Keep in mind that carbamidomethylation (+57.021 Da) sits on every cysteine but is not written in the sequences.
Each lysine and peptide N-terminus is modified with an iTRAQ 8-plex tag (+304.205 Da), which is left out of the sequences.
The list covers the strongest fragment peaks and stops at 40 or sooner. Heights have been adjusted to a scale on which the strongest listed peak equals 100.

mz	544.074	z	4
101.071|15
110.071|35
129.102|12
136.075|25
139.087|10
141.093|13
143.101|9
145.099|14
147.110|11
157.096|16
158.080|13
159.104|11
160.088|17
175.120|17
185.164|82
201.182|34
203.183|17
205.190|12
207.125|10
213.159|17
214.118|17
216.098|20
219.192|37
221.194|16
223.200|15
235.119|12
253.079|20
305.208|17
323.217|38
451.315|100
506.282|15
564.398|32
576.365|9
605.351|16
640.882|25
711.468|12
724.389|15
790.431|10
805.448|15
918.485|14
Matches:
- KLETAEVDDIK, probability 90%
Modifications: only the fixed ones
Calculated monoisotopic mass: 2172.2770 Da
Matched intensity: 23%
Bond coverage: 4 of 10
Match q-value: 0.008
Residues the ladder does not order: K1-A5, V7-D9
Fragment annotation:
| m/z | ion |
|---|---|
| 451.315 | y1+ |
| 564.398 | y2+ |
| 640.882 | b6++ |
| 305.208 | whole tag |
| 805.448 | b9++ |
| 576.365 | b5++ |
Likely co-fragmented peptide: NSVGQQFLK, charge 3, m/z 543.66; its peaks: b2+ 506.282, b3+ 605.351, y3+ 711.468, b5+ 790.431, b6+ 918.485

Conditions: The sample under study is from Penaeus vannamei. Recorded for this sample: material: hepatopancreas; treatment: white spot syndrome virus infection; time: 12 h post infection. Proteins were digested with trypsin. Instrument: Q Exactive HF.